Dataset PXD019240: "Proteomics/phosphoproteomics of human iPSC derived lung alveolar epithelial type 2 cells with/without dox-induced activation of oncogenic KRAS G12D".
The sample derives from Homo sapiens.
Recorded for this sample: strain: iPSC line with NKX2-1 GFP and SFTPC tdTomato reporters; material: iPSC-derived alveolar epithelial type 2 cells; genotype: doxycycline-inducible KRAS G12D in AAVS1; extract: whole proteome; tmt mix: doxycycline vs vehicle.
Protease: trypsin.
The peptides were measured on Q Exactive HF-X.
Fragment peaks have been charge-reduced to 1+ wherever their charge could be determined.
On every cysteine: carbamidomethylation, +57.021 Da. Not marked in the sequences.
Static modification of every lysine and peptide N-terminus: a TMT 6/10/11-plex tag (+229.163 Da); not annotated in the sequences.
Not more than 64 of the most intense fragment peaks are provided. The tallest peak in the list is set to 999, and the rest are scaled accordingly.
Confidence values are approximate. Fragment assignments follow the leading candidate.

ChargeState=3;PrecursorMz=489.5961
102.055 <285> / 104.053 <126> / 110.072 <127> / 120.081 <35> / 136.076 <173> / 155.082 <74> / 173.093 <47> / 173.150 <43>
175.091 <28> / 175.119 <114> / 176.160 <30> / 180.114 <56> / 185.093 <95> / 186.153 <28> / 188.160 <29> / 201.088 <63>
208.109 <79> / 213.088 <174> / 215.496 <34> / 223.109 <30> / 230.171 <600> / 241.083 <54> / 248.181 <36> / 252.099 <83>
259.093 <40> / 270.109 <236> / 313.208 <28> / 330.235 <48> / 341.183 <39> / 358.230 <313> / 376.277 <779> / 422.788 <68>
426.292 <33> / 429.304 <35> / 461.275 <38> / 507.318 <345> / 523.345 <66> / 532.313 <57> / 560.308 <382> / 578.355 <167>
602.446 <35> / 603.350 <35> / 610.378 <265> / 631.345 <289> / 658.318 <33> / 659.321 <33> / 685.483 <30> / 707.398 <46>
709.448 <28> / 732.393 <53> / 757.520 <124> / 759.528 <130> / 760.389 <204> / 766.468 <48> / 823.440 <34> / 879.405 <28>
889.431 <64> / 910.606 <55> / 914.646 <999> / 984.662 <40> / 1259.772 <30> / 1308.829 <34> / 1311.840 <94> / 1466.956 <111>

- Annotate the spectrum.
  376.277 -> y1 +K, 507.318 -> y2 +M, 578.355 -> y3 +A, 707.398 -> y4 +E, 358.230 -> b1 +Q, 560.308 -> b3 +MA, 631.345 -> b4 +A, 760.389 -> b5 +E, 889.431 -> b6 +E, 330.235 -> a1, 461.275 -> a2, 532.313 -> a3, 603.350 -> a4, 732.393 -> a5, 102.055 -> immonium E, 104.053 -> immonium M, 230.171 -> whole tag

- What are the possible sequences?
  {"QMAAEEAMK": "99%"}